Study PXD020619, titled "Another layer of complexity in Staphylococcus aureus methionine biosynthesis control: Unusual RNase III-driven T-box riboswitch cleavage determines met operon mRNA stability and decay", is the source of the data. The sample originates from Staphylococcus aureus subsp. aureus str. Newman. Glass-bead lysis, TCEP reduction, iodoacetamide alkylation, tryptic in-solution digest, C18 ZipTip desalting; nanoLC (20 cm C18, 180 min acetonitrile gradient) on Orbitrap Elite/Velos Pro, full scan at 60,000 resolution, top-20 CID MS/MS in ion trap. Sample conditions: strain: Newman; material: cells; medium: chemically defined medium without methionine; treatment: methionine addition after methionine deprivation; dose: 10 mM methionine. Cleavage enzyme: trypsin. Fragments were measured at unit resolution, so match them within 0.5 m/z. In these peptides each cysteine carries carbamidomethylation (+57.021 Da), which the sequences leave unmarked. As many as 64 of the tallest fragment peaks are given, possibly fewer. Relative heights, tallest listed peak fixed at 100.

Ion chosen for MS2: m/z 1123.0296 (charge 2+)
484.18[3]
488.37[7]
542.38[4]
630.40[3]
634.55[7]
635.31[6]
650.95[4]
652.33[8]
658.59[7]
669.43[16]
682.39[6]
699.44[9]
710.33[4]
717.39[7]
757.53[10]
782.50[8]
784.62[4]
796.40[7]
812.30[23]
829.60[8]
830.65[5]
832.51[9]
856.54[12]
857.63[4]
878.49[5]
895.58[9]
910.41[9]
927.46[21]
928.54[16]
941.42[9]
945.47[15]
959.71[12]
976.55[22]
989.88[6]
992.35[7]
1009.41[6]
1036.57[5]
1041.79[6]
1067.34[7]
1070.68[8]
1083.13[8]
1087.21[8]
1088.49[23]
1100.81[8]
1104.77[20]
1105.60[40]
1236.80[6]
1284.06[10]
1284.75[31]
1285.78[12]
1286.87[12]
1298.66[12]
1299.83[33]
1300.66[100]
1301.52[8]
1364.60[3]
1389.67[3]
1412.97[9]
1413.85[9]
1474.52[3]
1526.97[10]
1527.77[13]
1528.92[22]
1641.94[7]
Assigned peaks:
542.38: y4
757.53: y6 +NT
856.54: y7 +V
1300.66: y11
650.95: y11++
1413.85: y12 +I
1528.92: y13 +D
1641.94: y14 +I
717.39: b7
832.51: b8 +D
945.47: b9 +I
1389.67: b13
699.44: b7-H2O
927.46: b9-H2O
857.63: y7 isotope
1301.52: y11 isotope
Call: ATDNTTIDIPEAM(+15.99)VNTELDR(+10.01)
How sure: probable
Mods: oxidation on M13 and a heavy SILAC label on R20
Chemical formula: C85[13C]6H151N21[15N]4O38S
Calculated monoisotopic mass: 2244.0455 Da
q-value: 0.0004
Source protein: Trigger factor (tig, P66934)
Residues: 296-315
Species: Staphylococcus aureus
Residues the ladder does not order: A1-T6, P10-M13, N15-T16, E17-R20